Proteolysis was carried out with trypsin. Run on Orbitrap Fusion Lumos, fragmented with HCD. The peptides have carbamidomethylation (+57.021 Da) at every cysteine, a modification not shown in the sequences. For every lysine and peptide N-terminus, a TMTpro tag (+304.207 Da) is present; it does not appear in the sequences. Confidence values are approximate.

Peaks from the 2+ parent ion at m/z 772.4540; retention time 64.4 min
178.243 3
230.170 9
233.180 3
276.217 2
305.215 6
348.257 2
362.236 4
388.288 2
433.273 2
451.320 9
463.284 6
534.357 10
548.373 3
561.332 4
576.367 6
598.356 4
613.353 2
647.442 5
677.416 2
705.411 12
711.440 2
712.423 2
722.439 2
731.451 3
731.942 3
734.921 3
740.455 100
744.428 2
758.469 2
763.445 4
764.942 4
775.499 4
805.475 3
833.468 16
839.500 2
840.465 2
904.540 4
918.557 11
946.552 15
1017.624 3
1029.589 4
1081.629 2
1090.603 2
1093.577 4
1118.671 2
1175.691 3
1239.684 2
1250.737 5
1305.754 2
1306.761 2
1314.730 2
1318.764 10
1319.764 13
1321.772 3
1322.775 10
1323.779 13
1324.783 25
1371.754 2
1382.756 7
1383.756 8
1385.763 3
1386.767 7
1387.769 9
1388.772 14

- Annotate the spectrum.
  y1 at 451.320; y2 at 598.356; y3 at 711.440; y4 at 839.500; y6 at 1081.629; b1 at 362.236; b2 at 463.284; b3 at 576.367; b4 at 705.411; b5 at 833.468; b6 at 946.552; y2-CH4SO at 534.357; y3-CH4SO at 647.442; y4-CH4SO at 775.499; y5-CH4SO at 904.540; y6-CH4SO at 1017.624; y7-CH4SO at 1118.671; b7-CH4SO at 1029.589; a3 at 548.373; a4 at 677.416; a5 at 805.475; a6 at 918.557; parent-CH4SO^2 at 740.455; parent-H2O^2 at 763.445; whole tag at 305.215

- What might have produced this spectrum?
  GTLEQIM(+15.99)K [0.99]